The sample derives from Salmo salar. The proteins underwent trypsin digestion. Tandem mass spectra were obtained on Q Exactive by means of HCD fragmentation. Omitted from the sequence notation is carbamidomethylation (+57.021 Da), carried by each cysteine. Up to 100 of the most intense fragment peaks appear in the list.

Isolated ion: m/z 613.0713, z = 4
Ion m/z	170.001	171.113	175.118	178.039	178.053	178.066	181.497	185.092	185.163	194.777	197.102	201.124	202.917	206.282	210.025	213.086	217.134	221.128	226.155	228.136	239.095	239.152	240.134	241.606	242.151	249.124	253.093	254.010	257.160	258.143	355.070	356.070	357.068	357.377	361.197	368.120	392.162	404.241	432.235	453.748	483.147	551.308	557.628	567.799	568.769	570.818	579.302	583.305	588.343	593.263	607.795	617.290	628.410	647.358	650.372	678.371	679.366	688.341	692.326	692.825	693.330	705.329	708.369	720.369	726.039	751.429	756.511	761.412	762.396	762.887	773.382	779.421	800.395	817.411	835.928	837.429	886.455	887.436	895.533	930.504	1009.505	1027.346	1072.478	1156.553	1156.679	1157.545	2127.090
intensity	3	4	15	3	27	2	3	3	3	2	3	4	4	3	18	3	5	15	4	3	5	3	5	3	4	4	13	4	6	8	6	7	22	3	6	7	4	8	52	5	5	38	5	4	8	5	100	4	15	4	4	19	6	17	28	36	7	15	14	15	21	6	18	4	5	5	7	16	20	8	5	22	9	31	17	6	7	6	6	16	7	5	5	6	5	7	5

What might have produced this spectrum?
RGFAFVTFDDHDAVDRIVIQK (confidence 99%)

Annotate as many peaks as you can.
579.302: b5, 432.235: b4, 551.308: a5, 678.371: b6, 779.421: b7, 762.396: y13^2+, 617.290: b16^3+, 835.928: y14^2+, 647.358: y11^2+, 761.412: b7-18, 258.143: y2-17, 404.241: a4, 1009.505: y17^2+, 368.120: DDH internal, 756.511: y6, 886.455: y15^2+, 257.160: y2-18, 1156.553: b10, 361.197: b3, 751.429: a7, 1156.679: y10, 557.628: y14^3+, 483.147: DDHD internal, 197.102: b2-17

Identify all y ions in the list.
y6, y10, y11, y13, y14, y15 and y17.